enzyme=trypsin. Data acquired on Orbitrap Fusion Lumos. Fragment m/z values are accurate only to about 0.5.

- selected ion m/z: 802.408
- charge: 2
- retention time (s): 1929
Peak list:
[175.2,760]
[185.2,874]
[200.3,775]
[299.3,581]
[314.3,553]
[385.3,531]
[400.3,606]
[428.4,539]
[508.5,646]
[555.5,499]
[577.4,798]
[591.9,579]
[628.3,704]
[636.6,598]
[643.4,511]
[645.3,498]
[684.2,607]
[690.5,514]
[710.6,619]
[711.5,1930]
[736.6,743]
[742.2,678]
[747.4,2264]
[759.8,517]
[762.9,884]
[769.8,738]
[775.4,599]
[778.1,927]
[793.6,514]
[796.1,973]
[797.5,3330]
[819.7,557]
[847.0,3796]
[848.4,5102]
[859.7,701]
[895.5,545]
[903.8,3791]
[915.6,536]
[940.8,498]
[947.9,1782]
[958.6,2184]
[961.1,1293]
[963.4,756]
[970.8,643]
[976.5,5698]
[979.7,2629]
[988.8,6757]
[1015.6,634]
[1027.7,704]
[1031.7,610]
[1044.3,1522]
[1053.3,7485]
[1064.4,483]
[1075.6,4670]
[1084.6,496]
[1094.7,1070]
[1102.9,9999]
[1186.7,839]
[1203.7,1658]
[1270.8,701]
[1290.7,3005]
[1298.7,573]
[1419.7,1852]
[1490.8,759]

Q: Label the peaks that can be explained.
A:
| m/z | ion |
|---|---|
| 577.4 | y4 |
| 690.5 | y5 +L |
| 747.4 | y6 +G |
| 848.4 | y7 +T |
| 976.5 | y8 +Q |
| 1075.6 | y9 +V |
| 1203.7 | y10 +Q |
| 1290.7 | y11 +S |
| 1419.7 | y12 +E |
| 710.6 | y12^2 |
| 1490.8 | y13 +A |
| 185.2 | b2 +IA |
| 314.3 | b3 +E |
| 628.3 | b6 +SQV |
| 1027.7 | b10 |
| 1298.7 | b12 +DR |
| 958.6 | y8-18 |
| 793.6 | prec-18^2 |

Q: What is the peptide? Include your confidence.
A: IAESQVQTGLDRWT - 0.99

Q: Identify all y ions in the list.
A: y4, y5, y6, y7, y8, y9, y10, y11, y12 and y13.

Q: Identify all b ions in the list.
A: b2, b3, b6, b10 and b12.

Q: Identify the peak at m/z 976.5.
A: For m/z 976.5, the assignment is y8: the last 8 residues (QTGLDRWT), charge 1+.